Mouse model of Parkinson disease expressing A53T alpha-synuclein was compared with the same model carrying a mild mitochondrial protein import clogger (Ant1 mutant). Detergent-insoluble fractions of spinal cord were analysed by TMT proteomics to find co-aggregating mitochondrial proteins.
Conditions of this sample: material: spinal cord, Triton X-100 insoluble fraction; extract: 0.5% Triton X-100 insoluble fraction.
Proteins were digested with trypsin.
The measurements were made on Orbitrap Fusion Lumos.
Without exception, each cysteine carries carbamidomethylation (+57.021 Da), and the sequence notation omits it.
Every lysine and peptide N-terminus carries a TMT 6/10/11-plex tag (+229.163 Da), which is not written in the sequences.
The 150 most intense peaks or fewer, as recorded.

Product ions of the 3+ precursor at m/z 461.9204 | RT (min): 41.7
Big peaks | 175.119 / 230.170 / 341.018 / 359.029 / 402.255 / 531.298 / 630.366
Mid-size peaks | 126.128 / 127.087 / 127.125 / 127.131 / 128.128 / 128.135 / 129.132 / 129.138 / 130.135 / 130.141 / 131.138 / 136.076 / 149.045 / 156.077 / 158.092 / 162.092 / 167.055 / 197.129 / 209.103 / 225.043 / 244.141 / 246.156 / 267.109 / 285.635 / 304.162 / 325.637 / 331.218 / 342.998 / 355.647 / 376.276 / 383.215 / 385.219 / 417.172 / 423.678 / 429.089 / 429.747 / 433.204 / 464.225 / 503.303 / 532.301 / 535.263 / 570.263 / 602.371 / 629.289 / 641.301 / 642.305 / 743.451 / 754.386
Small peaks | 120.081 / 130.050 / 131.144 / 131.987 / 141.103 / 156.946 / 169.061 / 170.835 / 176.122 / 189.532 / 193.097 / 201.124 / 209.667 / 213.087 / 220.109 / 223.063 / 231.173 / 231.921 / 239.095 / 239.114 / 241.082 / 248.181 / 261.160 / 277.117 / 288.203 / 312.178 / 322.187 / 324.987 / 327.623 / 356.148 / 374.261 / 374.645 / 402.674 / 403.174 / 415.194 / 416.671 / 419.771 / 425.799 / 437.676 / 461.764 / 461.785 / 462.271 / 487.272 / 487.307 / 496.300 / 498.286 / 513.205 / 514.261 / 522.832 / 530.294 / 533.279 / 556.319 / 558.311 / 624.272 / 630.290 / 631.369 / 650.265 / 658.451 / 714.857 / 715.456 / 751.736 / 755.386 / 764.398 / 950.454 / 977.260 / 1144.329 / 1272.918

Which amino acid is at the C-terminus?
Arginine (R)

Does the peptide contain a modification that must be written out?
No modification to report.

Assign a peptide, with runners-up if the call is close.
TAEVLAHEER, probability 0.99

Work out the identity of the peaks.
126.128 = reporter; 127.125 = reporter; 127.131 = reporter; 128.128 = reporter; 128.135 = reporter; 129.132 = reporter; 129.138 = reporter; 130.135 = reporter; 130.141 = reporter; 131.138 = reporter; 131.144 = reporter; 158.092 = y(1)-NH3; 175.119 = y(1); 176.122 = y(1) M+1; 230.170 = tag ion; 231.173 = tag ion M+1; 285.635 = y(4)^2; 304.162 = y(2); 322.187 = internal LAH; 331.218 = b(1); 374.261 = a(2); 402.255 = b(2); 415.194 = y(3)-H2O; 433.204 = y(3); 503.303 = a(3); 531.298 = b(3); 532.301 = b(3) M+1; 570.263 = y(4); 602.371 = a(4); 624.272 = y(5)-NH3; 630.366 = b(4); 631.369 = b(4) M+1; 641.301 = y(5); 642.305 = y(5) M+1; 715.456 = a(5); 743.451 = b(5); 754.386 = y(6); 755.386 = y(6) M+1

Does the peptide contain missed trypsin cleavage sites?
Count: 0.

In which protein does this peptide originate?
Tuftelin-interacting protein 11 (Tfip11, Q9ERA6), residues 360 to 369.